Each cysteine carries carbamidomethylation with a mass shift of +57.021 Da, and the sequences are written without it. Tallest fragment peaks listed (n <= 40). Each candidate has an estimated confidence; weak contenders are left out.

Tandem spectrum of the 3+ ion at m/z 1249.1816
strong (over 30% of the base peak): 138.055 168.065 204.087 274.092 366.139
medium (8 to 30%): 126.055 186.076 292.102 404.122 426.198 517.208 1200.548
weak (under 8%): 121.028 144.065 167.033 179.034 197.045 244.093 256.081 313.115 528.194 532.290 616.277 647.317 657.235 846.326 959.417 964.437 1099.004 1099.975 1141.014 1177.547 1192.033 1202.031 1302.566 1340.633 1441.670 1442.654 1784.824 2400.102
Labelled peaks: 532.290 = y4, 647.317 = y5, 244.093 = b2, 404.122 = b3, 517.208 = b4, 616.277 = b5, 846.326 = b7, 959.417 = b8, 138.055 = oxonium HexNAc fragment, 144.065 = oxonium HexNAc fragment, 168.065 = oxonium HexNAc-2H2O, 186.076 = oxonium HexNAc-H2O, 204.087 = oxonium HexNAc, 274.092 = oxonium NeuAc-H2O, 292.102 = oxonium NeuAc, 366.139 = oxonium HexHexNAc, 528.194 = oxonium Hex2HexNAc, 657.235 = oxonium HexHexNAcNeuAc, 1099.004 = Y0(2+), 1200.548 = Y1(2+)
Peptide matches:
* DQCIVDDITYNVN[+1548.5448]DTFHK (prob. 90%)
Molecular formula: C153H237N29O77S; Intensity explained: 83%; Backbone bonds with an ion: 8 of 17; Organism: Homo sapiens; Order not fixed by the main ion series: D1-Q2, T9-N13, T15-K18

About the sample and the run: Taxonomy: Homo sapiens. Conditions of this sample: material: L-PRF conditioned medium; extract: conditioned medium, 3 kDa ultrafiltration. For digestion, trypsin was used. MS2 spectra: HCD, acquired on LTQ Orbitrap Elite.